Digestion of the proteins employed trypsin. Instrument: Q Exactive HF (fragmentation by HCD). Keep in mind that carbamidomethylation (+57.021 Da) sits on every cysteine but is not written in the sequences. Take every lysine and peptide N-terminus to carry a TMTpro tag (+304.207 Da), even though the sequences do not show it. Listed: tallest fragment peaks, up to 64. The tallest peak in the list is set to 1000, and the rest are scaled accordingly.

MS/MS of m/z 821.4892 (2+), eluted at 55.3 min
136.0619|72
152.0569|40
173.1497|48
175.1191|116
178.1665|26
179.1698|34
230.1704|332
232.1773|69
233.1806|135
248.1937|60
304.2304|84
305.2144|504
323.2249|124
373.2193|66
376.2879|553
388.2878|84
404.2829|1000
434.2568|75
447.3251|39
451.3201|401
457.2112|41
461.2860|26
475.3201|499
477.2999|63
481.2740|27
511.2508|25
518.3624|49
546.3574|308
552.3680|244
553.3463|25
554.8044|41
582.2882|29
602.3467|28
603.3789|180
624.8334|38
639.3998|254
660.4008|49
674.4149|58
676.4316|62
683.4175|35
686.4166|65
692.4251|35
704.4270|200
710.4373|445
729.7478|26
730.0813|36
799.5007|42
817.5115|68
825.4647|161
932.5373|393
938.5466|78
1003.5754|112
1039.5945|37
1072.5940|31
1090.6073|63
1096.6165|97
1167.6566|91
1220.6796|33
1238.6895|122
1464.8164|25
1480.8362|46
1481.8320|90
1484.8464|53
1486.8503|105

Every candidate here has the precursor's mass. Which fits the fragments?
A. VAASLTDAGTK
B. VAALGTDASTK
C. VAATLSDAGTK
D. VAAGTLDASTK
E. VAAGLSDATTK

D
Match counts for b and y ions: 9 for A, 15 for B, 9 for C, 19 for D and 11 for E.

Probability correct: 0.99
Fragment assignments:
b1: 404.2829
a1: 376.2879
intact tag: 305.2144
b2: 475.3201
y4: 710.4373
y1: 451.3201
b7: 932.5373
b3: 546.3574
y3: 639.3998
y2: 552.3680
b5: 704.4270
b4: 603.3789
y5: 825.4647
y10: 1238.6895
b8: 1003.5754
y8: 1096.6165
y9: 1167.6566
y6: 938.5466
b6: 817.5115
b5-H2O: 686.4166
b9: 1090.6073
a5: 676.4316
a3: 518.3624
b6-H2O: 799.5007
a2: 447.3251
y7: 1039.5945
y4-H2O: 692.4251
y10-H2O: 1220.6796
b9-H2O: 1072.5940